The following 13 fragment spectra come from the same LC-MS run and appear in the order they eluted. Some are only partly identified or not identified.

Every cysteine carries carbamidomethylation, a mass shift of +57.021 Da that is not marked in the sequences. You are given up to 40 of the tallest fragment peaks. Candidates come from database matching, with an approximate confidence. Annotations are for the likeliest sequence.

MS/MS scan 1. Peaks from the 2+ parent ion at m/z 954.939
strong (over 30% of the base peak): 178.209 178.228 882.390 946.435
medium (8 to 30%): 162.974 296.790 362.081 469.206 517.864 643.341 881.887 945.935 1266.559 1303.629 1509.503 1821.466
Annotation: 946.435 = parent-17^2; 469.206 = b4; 1303.629 = y12; 643.341 = y6; 945.935 = parent-18^2; 881.887 = b16^2
Assignment: GHHHHHHEAADSSHGKK [probable, 90%]

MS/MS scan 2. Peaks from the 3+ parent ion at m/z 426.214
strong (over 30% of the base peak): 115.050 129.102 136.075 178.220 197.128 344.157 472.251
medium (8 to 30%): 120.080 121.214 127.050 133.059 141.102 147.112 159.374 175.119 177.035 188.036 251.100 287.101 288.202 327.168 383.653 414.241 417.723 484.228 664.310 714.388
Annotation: 136.075 = Y immonium; 472.251 = y6; 344.157 = y5; 115.050 = b2; 714.388 = y7; 414.241 = y8^2; 287.101 = b4; 133.059 = y2
Assignment: GGGDYLK[GG]KPGGGG [probable, 90%]; alternatively GGGDYLKK[GG]PGGGG [unlikely, 5%]

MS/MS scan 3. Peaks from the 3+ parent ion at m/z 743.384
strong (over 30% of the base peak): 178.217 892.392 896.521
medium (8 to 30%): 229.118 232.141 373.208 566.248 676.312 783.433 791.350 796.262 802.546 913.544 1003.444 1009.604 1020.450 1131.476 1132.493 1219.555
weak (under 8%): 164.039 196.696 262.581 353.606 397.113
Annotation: 896.521 = b8; 892.392 = y8; 373.208 = y3; 1009.604 = b9; 1131.476 = y10-17; 1219.555 = y11; 1020.450 = y9; 566.248 = y10-17^2; 783.433 = b7; 791.350 = y7; 676.312 = y6
Assignment: LGPK[GG]SSVLIAQQTDTSDPEK [probable, 90%]

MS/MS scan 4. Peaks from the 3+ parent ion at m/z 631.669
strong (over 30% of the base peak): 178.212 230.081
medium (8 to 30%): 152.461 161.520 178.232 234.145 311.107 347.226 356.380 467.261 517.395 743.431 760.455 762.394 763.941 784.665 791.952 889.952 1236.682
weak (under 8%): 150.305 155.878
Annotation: 791.952 = y15^2; 311.107 = b2; 234.145 = y2; 760.455 = y7; 347.226 = y3; 743.431 = y7-17
Assignment: YM[Oxidation]GPAGAK[GG]NLQSVVLSK [probable, 90%]

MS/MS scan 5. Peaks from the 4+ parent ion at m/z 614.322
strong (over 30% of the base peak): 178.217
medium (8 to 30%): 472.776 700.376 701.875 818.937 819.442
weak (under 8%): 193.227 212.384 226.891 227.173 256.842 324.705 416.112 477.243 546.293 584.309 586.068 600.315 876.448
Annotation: 819.442 = y13^2 13C; 472.776 = y7^2; 818.937 = y13^2; 701.875 = y11^2; 546.293 = y13^3; 584.309 = y14^3
Assignment: GGK[GG]YAINPHLTEDQRFPQLR [possible, 60%]

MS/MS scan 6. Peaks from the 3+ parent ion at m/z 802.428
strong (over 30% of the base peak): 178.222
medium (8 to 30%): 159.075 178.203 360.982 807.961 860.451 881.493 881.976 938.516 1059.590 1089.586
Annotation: 860.451 = y8; 938.516 = y16^2; 807.961 = y14^2; 881.493 = y15^2; 1089.586 = y10; 159.075 = b2
Assignment: TGEEINFGK[GG]LITKPSEGTTLR [probable, 85%]

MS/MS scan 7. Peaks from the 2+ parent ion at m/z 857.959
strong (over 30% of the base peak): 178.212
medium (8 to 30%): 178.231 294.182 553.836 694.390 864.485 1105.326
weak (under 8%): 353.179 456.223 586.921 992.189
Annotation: 864.485 = y8; 694.390 = y6; 294.182 = y2; 353.179 = b3
Assignment: [Gln->pyro-Glu]-QQLQQK[GG]AVASEIFK [probable, 90%]

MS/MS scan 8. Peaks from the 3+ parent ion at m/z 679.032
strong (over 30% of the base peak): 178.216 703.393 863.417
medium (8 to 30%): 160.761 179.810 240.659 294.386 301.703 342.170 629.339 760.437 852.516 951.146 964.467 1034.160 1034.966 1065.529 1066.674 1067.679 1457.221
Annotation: 703.393 = y6; 863.417 = y7; 1065.529 = y9; 760.437 = b6; 964.467 = y8; 629.339 = y5-17
Assignment: GK[GG]LYLAPLTTCGNLPFR [probable, 90%]

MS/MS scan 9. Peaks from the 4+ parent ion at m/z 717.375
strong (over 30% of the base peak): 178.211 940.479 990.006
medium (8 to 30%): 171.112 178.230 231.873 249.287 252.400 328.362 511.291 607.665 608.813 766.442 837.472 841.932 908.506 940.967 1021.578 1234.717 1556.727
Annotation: 908.506 = y9; 837.472 = y8; 1234.717 = y13; 1021.578 = y10; 766.442 = y7; 511.291 = y10^2
Assignment: NSAQGNVYVK[GG]CPSIAAAIAAVNALHGR [possible, 60%]

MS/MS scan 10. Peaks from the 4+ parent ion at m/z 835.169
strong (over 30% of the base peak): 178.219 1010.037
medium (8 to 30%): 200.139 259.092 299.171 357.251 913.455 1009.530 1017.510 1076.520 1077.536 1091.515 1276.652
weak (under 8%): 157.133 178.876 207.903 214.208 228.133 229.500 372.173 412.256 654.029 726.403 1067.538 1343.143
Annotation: 1076.520 = y9; 299.171 = b3; 913.455 = y8; 1276.652 = y11; 1017.510 = y17^2; 357.251 = y3; 412.256 = b4; 1343.143 = y23^2; 157.133 = a2
Assignment: ALNILQSTNMAFGK[GG]VTEETVYTCTGHPLK [probable, 90%]

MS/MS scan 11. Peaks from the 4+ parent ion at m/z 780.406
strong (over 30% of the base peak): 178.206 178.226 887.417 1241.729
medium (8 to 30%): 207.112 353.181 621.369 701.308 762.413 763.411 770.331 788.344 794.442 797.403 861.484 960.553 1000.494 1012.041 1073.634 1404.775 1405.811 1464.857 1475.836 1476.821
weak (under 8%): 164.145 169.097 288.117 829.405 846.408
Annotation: 1241.729 = y10; 887.417 = b8; 1404.775 = y11; 770.331 = b7-18; 861.484 = y6; 621.369 = y10^2; 960.553 = y7; 788.344 = b7; 1475.836 = y12; 1073.634 = y8; 701.308 = b6; 1000.494 = b9; 762.413 = y5; 288.117 = int. SAE; 169.097 = int. PA
Assignment: KEEENASVIDSAELQAYPALVVEK[GG]MLK [probable, 90%]

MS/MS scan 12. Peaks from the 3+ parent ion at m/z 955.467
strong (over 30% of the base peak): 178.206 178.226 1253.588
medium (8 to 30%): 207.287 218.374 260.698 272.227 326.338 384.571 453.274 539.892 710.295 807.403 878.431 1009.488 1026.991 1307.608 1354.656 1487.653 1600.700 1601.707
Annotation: 1253.588 = y10; 1026.991 = y17^2; 1601.707 = y13 13C; 807.403 = y6; 1354.656 = y11; 878.431 = y7; 1600.700 = y13; 1009.488 = y8; 453.274 = int. PLEL
Assignment: ITTYVSFPLELDMTPFMASSK[GG]ESR [probable, 90%]

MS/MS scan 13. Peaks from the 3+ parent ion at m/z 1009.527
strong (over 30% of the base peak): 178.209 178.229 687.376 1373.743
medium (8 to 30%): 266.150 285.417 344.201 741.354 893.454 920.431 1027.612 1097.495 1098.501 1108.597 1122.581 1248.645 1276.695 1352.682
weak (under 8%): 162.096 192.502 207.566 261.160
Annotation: 687.376 = y12^2; 1373.743 = y12; 1276.695 = y11; 1352.682 = b13-18; 1108.597 = y9; 266.150 = int. PPA; 344.201 = b3-18; 261.160 = b2
Assignment: LFTAPTFTGSFLSPWPPAVTDASFK[GG]VK [possible, 60%]

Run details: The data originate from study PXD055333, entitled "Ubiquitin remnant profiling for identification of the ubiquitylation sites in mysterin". Taxonomy: Homo sapiens. Recorded for this sample: strain: HEK293T; material: cells; genotype: mysterin RING finger and ATPase mutant (H4014N/K2426A/K2775A) overexpression; extract: K-ε-GG ubiquitin remnant peptide enrichment. Peptides were generated by digestion with trypsin. Note that the data were acquired on Orbitrap Fusion Lumos with HCD fragmentation.